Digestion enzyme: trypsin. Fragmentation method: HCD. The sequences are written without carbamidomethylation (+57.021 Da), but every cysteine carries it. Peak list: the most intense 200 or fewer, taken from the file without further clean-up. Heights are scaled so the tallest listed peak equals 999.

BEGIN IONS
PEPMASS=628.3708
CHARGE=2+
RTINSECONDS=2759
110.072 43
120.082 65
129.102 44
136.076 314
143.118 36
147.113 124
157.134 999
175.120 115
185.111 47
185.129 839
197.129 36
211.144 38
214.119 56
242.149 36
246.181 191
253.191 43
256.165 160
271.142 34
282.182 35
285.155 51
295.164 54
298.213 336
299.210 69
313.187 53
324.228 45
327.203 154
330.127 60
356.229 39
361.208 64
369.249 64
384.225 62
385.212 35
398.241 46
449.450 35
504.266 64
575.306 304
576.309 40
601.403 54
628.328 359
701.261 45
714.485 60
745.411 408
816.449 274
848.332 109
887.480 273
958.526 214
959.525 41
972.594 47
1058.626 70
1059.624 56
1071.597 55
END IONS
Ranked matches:
1) AILAAAGIAE(+14.02)DVK: 90%
Mods: methylation on E10 | Formula: C56H98N14O18 | Calculated mass: 1254.7184 Da | Mass error: +6.9 ppm | Bond coverage: 10 of 12 | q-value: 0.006 | Residues whose order the peaks leave open: A1-I2, G7-I8
Assignments: y1-H2O 129.10, y1 147.11, a2 157.13, b2 185.13, int. AAA 214.12, int. AGI 242.15, y2 246.18, int. LAA 256.17, int. AAAG 271.14, b3 298.21, int. AAGI 313.19, int. LAAA 327.20, int. AE(+14.02)D 330.13, y3 361.21, b4 369.25, y4 504.27, y5 575.31, y5 M+1 576.31, y7 745.41, y8 816.45, y9 887.48, y10 958.53, y10 M+1 959.53, y11 1071.60